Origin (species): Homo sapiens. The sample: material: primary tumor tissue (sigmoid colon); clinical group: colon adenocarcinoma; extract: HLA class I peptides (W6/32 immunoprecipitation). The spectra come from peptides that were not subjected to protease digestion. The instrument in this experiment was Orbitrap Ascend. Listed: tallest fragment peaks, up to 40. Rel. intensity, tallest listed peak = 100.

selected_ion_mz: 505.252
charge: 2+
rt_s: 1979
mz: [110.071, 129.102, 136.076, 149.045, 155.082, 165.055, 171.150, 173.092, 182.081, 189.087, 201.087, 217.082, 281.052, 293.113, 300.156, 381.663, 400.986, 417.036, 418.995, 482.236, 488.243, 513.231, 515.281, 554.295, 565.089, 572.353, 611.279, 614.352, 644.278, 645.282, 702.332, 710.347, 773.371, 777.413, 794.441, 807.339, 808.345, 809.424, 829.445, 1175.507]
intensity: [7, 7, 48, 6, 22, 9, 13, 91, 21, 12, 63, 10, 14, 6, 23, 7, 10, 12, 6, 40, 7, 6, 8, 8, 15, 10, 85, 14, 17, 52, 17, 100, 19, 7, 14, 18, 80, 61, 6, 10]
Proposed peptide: AEVVEGSRY (confidence 99%)
PTMs: none | Matched intensity: 54% | Bonds covered: 5 of 8 | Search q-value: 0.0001 | Source protein: E3 ubiquitin-protein ligase Praja-2 (PJA2, O43164) | Protein positions: 185-193 | Organism: Homo sapiens
Peak labels:
- immonium Y, 136.076
- a2, 173.092
- y1, 182.081
- b2, 201.087
- b3, 300.156
- y4, 482.236
- y5, 611.279
- y6, 710.347
- y7, 809.424
Likely also present: SEAKVVSQY, charge 2, m/z 505.76; its peaks: b2 217.082, b5 515.281, b6 614.352, y7 794.441, b8 829.445